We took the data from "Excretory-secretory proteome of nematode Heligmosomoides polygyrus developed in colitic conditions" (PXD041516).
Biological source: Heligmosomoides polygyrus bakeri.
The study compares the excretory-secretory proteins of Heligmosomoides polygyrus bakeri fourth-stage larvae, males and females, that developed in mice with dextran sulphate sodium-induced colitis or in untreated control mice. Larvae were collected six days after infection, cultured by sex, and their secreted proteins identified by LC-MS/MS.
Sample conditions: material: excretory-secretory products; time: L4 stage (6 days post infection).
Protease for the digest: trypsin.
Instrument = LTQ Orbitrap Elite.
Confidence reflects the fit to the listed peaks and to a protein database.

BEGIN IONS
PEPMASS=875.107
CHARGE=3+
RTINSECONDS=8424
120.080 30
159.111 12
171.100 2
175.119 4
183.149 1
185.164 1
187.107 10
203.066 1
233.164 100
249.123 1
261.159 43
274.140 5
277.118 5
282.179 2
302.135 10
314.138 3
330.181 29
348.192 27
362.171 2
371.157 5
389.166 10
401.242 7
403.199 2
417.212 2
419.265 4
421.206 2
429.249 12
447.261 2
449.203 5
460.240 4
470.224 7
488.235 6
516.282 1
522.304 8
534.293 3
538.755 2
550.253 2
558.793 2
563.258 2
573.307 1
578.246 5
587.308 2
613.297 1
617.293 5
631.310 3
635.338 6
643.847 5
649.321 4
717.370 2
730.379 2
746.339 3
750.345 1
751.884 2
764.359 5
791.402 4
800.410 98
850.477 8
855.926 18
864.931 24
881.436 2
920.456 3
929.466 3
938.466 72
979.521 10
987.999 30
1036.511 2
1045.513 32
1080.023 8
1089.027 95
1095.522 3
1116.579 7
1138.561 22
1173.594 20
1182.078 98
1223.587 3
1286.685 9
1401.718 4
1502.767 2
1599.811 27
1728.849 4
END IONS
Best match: FISVSDVFEPTDLGHESQIFISR (0.99)
Modified residues: none; Elemental formula: C119H179N29O38; Intensity explained: 92%; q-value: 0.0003; Taxon: Heligmosomoides polygyrus; Precursor neutral mass: 2622.299 Da; Residues whose order the peaks leave open: F1-I2, S17-I19, F20-S22
Identified fragments: y1 at 175.119, y4 at 522.304, y7 at 850.477, y8 at 979.521, y9 at 1116.579, y9(2+) at 558.793, y10 at 1173.594, y10(2+) at 587.308, y11 at 1286.685, y11(2+) at 643.847, y12 at 1401.718, y13 at 1502.767, y13(2+) at 751.884, y14 at 1599.811, y14(2+) at 800.410, y15 at 1728.849, y15(2+) at 864.931, y16(2+) at 938.466, y17(2+) at 987.999, y18(2+) at 1045.513, y19(2+) at 1089.027, y20(2+) at 1138.561, y21(2+) at 1182.078, b2 at 261.159, b3 at 348.192, b4 at 447.261, b5 at 534.293, b6 at 649.321, y11-NH3(2+) at 635.338, y14-H2O(2+) at 791.402, y15-H2O(2+) at 855.926, y16-H2O(2+) at 929.466, y18-H2O(2+) at 1036.511, y19-H2O(2+) at 1080.023, b3-H2O at 330.181, b4-H2O at 429.249, b5-H2O at 516.282, b6-H2O at 631.310, b7-H2O at 730.379, a2 at 233.164, a4 at 419.265, int(SV-CO) at 159.111, int(SV) at 187.107, int(SD) at 203.066, int(FE-CO) at 249.123, int(SVS) at 274.140, int(FE) at 277.118, int(VSD) at 302.135, int(DVF) at 362.171, int(SVSD) at 389.166, int(SDVF) at 449.203, immonium F at 120.080